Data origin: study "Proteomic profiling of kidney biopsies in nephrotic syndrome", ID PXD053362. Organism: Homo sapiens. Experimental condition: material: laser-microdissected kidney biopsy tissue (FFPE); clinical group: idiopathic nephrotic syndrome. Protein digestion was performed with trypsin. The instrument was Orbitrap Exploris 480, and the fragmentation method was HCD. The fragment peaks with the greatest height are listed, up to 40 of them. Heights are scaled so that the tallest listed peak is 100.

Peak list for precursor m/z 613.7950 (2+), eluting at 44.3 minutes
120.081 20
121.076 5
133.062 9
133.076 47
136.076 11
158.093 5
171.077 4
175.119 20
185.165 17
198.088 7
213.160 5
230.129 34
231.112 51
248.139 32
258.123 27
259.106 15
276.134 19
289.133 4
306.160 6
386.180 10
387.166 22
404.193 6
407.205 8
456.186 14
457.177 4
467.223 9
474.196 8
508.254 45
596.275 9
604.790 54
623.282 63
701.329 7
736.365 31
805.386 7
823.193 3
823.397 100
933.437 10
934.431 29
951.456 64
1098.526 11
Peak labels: 175.119 y1 +R, 306.160 y2 +M, 407.205 y3 +T, 508.254 y4 +T, 623.282 y5 +D, 736.365 y6 +L, 823.397 y7 +S, 951.456 y8 +Q, 1098.526 y9 +F, 276.134 b2 +QF, 404.193 b3 +Q, 158.093 y1-NH3, 289.133 y2-NH3, 805.386 y7-H2O, 933.437 y8-H2O, 934.431 y8-NH3, 467.223 y8-H2O²⁺, 258.123 b2-H2O, 259.106 b2-NH3, 386.180 b3-H2O, 387.166 b3-NH3, 474.196 b4-NH3, 701.329 b6-H2O, 248.139 a2, 604.790 precursor-H2O²⁺, 120.081 imm(F)
First choice: QFQSLDTTMR (very strong)
Molecular formula: C51H83N15O18S | Calculated mass: 1225.5761 Da | Precursor mass error: -0.5 ppm | Backbone bonds with an ion: 9 of 9 | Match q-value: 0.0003 | From protein: Formimidoyltransferase-cyclodeaminase (FTCD, O95954) | Residues: 383-392 | Species: Homo sapiens | Measured neutral mass: 1225.575 Da | Order taken from the database: none